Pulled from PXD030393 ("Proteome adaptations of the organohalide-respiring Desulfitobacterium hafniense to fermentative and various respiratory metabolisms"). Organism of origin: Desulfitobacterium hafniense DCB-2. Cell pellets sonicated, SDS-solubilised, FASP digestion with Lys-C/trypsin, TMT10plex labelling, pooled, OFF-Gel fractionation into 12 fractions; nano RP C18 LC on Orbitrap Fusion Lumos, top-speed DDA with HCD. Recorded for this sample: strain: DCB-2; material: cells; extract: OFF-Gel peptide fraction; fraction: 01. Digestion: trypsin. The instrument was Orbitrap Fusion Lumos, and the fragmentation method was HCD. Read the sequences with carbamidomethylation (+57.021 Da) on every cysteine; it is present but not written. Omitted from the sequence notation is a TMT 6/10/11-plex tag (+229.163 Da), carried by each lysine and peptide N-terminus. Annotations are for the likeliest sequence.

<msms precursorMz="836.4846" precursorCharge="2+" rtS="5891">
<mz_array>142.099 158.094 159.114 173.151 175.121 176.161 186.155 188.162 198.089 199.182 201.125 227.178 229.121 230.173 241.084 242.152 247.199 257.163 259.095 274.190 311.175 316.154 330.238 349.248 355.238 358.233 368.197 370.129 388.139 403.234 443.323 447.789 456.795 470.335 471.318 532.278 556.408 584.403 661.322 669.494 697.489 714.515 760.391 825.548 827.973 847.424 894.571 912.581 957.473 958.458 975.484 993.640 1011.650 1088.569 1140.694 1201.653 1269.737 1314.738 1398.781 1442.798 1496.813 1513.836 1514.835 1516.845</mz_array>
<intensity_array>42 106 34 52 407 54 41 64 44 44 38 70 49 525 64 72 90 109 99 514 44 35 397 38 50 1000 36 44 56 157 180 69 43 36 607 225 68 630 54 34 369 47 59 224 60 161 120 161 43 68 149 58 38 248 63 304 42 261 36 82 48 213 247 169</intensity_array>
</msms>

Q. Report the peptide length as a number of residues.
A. Length: 12 residues.

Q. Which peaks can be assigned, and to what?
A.
mz,ion
358.233,b1+
584.403,b3+
471.318,b2+
230.173,intact tag
274.190,y2+
175.121,y1+
330.238,a1+
697.489,b4+
1201.653,y10+
1314.738,y11+
1088.569,y9+
532.278,y4+
825.548,b5+
443.323,a2+
912.581,b6+
847.424,y7+
403.234,y3+
975.484,y8+
894.571,b6-H2O+
257.163,y2-NH3+
158.094,y1-NH3+
259.095,internal EE
242.152,internal LQ
227.178,internal IL
556.408,a3+
958.458,y8-NH3+
241.084,internal EE-H2O
1140.694,b8+
827.973,prec-NH3++
760.391,y6+
993.640,b7-H2O+
388.139,internal EEE
661.322,y5+
355.238,internal LLQ
229.121,internal VE
370.129,internal EEE-H2O
199.182,internal IL-CO
957.473,y8-H2O+
1269.737,b9+
201.125,internal VE-CO
1011.650,b7+
1398.781,b10+
316.154,internal SVE
669.494,a4+

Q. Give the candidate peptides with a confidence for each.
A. QILLQSVEEEVR, very strong

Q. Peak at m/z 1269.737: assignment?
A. m/z 1269.737 is b9+: the first 9 residues (QILLQSVEE), charge 1+.